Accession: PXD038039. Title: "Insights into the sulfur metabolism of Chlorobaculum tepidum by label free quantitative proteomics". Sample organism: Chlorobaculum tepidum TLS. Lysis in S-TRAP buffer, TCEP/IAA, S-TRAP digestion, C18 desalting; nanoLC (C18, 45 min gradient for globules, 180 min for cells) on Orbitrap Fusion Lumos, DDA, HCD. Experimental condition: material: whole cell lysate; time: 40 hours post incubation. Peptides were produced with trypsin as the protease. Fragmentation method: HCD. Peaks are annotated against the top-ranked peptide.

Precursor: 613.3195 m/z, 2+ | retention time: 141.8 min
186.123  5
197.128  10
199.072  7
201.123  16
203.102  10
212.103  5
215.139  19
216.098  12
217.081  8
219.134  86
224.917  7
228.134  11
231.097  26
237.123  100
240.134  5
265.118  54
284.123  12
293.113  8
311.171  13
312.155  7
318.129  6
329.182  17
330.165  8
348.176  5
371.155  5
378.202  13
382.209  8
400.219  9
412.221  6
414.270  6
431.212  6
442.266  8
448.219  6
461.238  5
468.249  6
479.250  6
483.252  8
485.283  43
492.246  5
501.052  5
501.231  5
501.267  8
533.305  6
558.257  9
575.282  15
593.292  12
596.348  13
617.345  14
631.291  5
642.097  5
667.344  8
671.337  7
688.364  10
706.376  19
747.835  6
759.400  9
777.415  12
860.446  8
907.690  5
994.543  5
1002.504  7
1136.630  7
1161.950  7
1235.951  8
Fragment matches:
237.123 a2+
219.134 y2+
265.118 b2+
231.097 int. TE
706.376 b6+
215.139 int. LT
329.182 int. LTN
201.123 y2-H2O+
575.282 b5-H2O+
311.171 int. LTN-H2O
378.202 b3+
216.098 int. TN
777.415 b7+
593.292 b5+
228.134 int. NL
203.102 int. TE-CO
197.128 int. LT-H2O
688.364 b6-H2O+
400.219 int. TNLA
759.400 b7-H2O+
217.081 int. ES
330.165 y3-H2O+
442.266 int. LTNL
860.446 b8-H2O+
199.072 int. ES-H2O
318.129 int. TES
431.212 y4-H2O+
479.250 b4+
348.176 y3+
461.238 b4-H2O+
492.246 int. YLTN
Possible peptides:
#1 TYLTNLATESL: 0.99
Modifications: none; Chemical formula: C54H88N12O20; Mass error: +0.5 ppm; Intensity explained: 67%; Protein match: Transcriptional regulator (CT1569, Q8KC57); Species: Chlorobaculum tepidum; Order taken from the database: T1-Y2, S10-L11